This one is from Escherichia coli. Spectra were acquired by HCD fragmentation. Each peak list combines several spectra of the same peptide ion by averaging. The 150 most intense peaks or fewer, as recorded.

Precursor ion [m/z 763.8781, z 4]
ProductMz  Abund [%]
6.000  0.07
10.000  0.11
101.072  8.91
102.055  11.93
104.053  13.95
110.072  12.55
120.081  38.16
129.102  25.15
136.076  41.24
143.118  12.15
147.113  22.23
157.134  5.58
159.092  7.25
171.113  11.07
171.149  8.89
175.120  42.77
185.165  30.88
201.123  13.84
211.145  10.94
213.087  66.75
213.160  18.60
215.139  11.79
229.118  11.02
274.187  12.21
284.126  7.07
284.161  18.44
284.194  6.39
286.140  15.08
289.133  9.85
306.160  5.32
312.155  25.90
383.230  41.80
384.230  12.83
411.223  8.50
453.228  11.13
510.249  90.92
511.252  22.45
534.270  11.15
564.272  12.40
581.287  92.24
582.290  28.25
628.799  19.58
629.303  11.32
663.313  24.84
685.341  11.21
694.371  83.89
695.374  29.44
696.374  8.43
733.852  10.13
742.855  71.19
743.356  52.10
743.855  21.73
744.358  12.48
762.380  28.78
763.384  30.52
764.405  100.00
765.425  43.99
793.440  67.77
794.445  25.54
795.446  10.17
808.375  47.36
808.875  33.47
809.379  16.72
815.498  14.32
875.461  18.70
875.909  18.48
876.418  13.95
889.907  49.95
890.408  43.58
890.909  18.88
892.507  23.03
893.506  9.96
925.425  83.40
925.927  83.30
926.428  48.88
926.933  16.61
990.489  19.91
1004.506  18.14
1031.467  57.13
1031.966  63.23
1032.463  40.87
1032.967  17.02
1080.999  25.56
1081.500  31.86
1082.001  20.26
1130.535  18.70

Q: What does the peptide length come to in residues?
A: The peptide is 26 residues long.

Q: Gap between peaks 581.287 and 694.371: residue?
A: The peaks are 113.084 apart, matching leucine or isoleucine (L/I) with residue mass 113.084.

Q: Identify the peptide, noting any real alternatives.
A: {"EAYDRELIHEIDMYAPDVVVLAGFMR": "99%"}

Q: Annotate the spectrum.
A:
175.120  y1
306.160  y2
453.228  y3
510.249  y4
581.287  y5
694.371  y6
793.440  y7
892.507  y8
990.489  b8
564.272  b9^2+
628.799  b10^2+
685.341  b11^2+
742.855  b12^2+
808.375  b13^2+
889.907  b14^2+
925.425  b15^2+
1031.467  b17^2+
1080.999  b18^2+
1130.535  b19^2+
289.133  y2-NH3
733.852  b12-H2O^2+
102.055  a1
185.165  internal VL-CO
201.123  internal ID-CO
213.087  internal PD
213.160  internal VL
229.118  internal ID
284.126  internal APD
284.194  internal VLA
312.155  internal PDV
411.223  internal PDVV
104.053  imm(M)
110.072  imm(H)
120.081  imm(F)
136.076  imm(Y)
511.252  y4 M+1
582.290  y5 M+1
629.303  b10^2+ M+1
695.374  y6 M+1
696.374  y6 M+2
743.356  b12^2+ M+1
743.855  b12^2+ M+2
744.358  b12^2+ M+3
794.445  y7 M+1
795.446  y7 M+2
808.875  b13^2+ M+1
809.379  b13^2+ M+2
890.408  b14^2+ M+1
890.909  b14^2+ M+2
893.506  y8 M+1
925.927  b15^2+ M+1
926.428  b15^2+ M+2
926.933  b15^2+ M+3
1031.966  b17^2+ M+1
1032.463  b17^2+ M+2
1032.967  b17^2+ M+3
1081.500  b18^2+ M+1
1082.001  b18^2+ M+2

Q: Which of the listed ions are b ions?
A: b8, b9, b10, b11, b12, b13, b14, b15, b17, b18 and b19.

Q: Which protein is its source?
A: Phosphoribosylglycinamide formyltransferase (purN, P08179), residues 65 to 90.

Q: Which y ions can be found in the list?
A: y1, y2, y3, y4, y5, y6, y7 and y8.

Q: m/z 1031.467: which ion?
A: The ion b17^2+ gives the peak at m/z 1031.467; it corresponds to the first 17 residues (EAYDRELIHEIDMYAPD), charge 2+.